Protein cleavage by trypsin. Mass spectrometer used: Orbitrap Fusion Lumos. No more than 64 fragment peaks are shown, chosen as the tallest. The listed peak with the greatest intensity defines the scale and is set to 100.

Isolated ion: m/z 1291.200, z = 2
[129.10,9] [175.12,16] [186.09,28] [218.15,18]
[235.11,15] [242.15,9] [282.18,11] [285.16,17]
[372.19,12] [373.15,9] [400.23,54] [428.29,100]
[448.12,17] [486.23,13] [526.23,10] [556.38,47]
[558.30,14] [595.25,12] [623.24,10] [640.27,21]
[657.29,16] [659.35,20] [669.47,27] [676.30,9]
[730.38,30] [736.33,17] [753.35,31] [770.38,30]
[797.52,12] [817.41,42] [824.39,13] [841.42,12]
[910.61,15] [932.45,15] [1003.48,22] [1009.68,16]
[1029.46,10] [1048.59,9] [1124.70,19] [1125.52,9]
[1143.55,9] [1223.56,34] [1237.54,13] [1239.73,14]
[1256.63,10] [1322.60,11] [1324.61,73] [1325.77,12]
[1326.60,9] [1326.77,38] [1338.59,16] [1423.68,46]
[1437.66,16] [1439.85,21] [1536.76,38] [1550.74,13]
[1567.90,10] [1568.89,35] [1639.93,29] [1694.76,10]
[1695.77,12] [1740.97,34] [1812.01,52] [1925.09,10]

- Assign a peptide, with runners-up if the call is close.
  1. ANVSNGNIATAEISN[Deamidated]DVLQLKPLAK	99%

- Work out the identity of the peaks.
  129.10 is y1-H2O | 186.09 is b2 | 218.15 is y2 | 242.15 is internal-LQ | 282.18 is internal-PLA | 285.16 is b3 | 372.19 is b4 | 373.15 is internal-SNGN | 428.29 is y4 | 486.23 is b5 | 526.23 is b6-NH3 | 556.38 is y5 | 640.27 is b7-NH3 | 657.29 is b7 | 669.47 is y6 | 753.35 is b8-NH3 | 770.38 is b8 | 797.52 is y7 | 824.39 is b9-NH3 | 841.42 is b9 | 910.61 is y8 | 1009.68 is y9 | 1048.59 is y20 2+ | 1124.70 is y10 | 1125.52 is b12-NH3 | 1239.73 is y11 | 1326.77 is y12 | 1439.85 is y13 | 1568.89 is y14 | 1639.93 is y15 | 1740.97 is y16 | 1812.01 is y17 | 1925.09 is y18

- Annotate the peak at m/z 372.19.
  At m/z 372.19: b4, corresponding to the first 4 residues (ANVS), charge 1+.

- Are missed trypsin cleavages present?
  The peptide contains none.

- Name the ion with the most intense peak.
  The signal at m/z 428.29 corresponds to y4, namely the last 4 residues (PLAK), charge 1+.

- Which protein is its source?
  Peptidase (CLI71_03815, A0A2A6EGU5), residues 785 to 809; it is shared, with other genes numbering 2.